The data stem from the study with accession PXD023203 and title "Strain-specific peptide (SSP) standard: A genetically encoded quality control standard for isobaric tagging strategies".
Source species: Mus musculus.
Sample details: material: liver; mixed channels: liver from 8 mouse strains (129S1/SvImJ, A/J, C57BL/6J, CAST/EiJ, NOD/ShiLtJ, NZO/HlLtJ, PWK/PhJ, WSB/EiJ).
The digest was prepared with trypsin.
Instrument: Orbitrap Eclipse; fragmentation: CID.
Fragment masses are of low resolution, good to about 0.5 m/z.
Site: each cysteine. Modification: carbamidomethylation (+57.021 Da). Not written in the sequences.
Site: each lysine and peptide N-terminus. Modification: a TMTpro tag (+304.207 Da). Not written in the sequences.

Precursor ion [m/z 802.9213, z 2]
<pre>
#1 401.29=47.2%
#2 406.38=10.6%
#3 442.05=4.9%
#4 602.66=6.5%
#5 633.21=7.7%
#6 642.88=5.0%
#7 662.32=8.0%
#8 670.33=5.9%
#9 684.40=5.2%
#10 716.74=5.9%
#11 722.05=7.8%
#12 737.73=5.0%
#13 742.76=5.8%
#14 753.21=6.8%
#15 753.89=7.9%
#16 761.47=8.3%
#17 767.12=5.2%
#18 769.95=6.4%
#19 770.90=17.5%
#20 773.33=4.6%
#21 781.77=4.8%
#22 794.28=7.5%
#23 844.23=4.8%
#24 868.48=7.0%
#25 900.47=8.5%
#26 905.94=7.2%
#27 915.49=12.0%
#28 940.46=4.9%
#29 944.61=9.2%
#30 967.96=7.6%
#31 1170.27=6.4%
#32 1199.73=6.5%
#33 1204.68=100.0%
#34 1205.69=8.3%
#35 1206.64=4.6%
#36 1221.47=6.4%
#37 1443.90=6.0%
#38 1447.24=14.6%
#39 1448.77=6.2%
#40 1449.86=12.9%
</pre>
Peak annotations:
mz,ion
401.29,y3 +PER
773.33,y7
915.49,y9 +AA
1199.73,y11 +HF
406.38,b1 +T
761.47,b4 +HFA
1204.68,b9
662.32,a3
1205.69,b9 M+1
Ranking:
1. THFAASVADPER 90%
Mods: only the fixed ones; Explained intensity: 48%; Bonds covered: 5 of 11; Source protein: Acyl-CoA synthetase short-chain family member 3, mitochondrial (Acss3, Q14DH7); Residues: 59-70; Protein's organism: Mus musculus; Observed mass: 1603.828 Da; Order not fixed by the main ion series: H2-F3, S6-D9, P10-R12